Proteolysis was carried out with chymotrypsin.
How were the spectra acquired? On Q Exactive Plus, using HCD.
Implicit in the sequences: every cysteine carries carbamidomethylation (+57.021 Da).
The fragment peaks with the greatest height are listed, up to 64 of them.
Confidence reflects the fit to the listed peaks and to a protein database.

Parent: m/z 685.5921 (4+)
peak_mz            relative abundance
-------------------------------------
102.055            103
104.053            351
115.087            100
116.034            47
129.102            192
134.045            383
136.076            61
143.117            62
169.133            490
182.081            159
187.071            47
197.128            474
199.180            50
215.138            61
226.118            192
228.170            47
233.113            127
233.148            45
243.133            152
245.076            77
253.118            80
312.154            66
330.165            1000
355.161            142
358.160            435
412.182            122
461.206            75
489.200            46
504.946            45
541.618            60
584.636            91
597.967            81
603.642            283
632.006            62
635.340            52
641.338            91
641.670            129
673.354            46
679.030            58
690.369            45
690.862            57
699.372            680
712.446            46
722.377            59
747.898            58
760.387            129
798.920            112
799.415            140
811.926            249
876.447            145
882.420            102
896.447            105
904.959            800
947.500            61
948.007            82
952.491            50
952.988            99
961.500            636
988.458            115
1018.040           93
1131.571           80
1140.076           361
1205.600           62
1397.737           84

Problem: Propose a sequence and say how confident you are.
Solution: VKKDQLGKNEEGAPQEGILEDMPVD (99%)

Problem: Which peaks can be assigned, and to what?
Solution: 102.055 [imm E], 104.053 [imm M], 116.034 [y1-H2O], 134.045 [y1], 169.133 [internal PV-CO], 187.071 [internal EG], 197.128 [internal PV], 215.138 [internal LE-CO], 226.118 [internal PQ], 228.170 [b2], 233.113 [y2], 243.133 [internal LE], 245.076 [internal ED], 312.154 [y3-H2O], 330.165 [y3], 355.161 [internal PQE], 358.160 [internal LED], 412.182 [internal PQEG], 461.206 [y4], 489.200 [internal LEDM], 541.618 [b15 3+], 584.636 [b16 3+], 603.642 [b17 3+], 635.340 [b11 2+], 641.338 [b18 3+], 641.670 [b18 3+ iso1], 679.030 [b19 3+], 690.369 [b13-H2O 2+], 690.862 [b13-NH3 2+], 699.372 [b13 2+], 747.898 [b14 2+], 760.387 [b21 3+], 811.926 [b15 2+], 876.447 [b16 2+], 896.447 [b17-NH3 2+], 904.959 [b17 2+], 952.491 [b18-H2O 2+], 952.988 [b18-NH3 2+], 961.500 [b18 2+], 988.458 [y9], 1018.040 [b19 2+], 1131.571 [b21-NH3 2+], 1140.076 [b21 2+], 1205.600 [b22 2+], 1397.737 [b13]

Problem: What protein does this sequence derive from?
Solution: Alpha-synuclein (SNCA, P37840), residues 95 to 119.

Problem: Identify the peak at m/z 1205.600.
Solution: Peak m/z 1205.600 -> b22 2+: the first 22 residues (VKKDQLGKNEEGAPQEGILEDM), charge 2+.